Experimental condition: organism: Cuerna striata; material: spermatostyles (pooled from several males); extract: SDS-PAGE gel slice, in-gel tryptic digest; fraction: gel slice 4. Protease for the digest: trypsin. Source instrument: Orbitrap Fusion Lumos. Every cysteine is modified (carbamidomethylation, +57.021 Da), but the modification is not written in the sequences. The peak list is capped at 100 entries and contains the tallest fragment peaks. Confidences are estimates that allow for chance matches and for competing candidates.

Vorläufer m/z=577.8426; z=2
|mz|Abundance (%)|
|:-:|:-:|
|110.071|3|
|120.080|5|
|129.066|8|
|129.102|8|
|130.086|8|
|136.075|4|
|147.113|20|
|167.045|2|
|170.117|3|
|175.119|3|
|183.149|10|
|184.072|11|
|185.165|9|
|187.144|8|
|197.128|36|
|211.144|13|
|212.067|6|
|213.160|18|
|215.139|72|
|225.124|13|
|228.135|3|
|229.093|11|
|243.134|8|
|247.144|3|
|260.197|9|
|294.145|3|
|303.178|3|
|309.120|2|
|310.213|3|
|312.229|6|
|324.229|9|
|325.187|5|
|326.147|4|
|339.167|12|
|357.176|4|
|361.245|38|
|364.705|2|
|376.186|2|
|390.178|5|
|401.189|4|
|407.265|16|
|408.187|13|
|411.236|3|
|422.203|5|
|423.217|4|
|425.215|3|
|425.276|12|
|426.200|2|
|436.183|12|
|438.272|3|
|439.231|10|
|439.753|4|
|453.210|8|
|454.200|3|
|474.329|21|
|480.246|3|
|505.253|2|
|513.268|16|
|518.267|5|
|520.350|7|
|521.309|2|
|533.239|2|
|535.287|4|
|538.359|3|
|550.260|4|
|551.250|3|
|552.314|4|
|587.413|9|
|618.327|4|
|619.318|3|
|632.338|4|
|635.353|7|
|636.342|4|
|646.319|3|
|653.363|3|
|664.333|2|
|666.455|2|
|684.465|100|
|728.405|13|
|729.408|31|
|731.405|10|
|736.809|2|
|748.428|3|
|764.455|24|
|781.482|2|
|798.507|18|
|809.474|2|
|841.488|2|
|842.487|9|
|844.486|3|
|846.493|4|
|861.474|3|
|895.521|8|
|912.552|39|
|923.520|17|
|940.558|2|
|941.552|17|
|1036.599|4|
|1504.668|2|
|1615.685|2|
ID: EINNPLITIK, 0.99
Modified residues: none
Chemical formula: C52H91N13O16
Monoisotopic mass: 1153.6707 Da
Precursor error: -0.0 ppm
Bond coverage: 8 of 9
Measured neutral mass: 1153.671 Da
Cleavage: one end was not made by the enzyme
Order not shown by the fragments: E1-I2
Peak assignments: y(1) = 147.113, y(2) = 260.197, y(3) = 361.245, y(4) = 474.329, y(5) = 587.413, y(6) = 684.465, y(7) = 798.507, y(8) = 912.552, b(2) = 243.134, b(3) = 357.176, y(1)-H2O = 129.102, y(1)-NH3 = 130.086, y(6)-H2O = 666.455, y(7)-NH3 = 781.482, y(8)-NH3 = 895.521, b(2)-H2O = 225.124, b(3)-H2O = 339.167, b(4)-H2O = 453.210, b(5)-H2O = 550.260, b(5)-NH3 = 551.250, b(6)-NH3 = 664.333, a(2) = 215.139, internal PL-CO = 183.149, internal PL = 211.144, internal IN = 228.135, internal NN = 229.093, internal PLI = 324.229, internal NPL = 325.187, internal NNP = 326.147, internal PLIT = 425.276, internal NPLI = 438.272, internal INNP = 439.231, internal PLITI = 538.359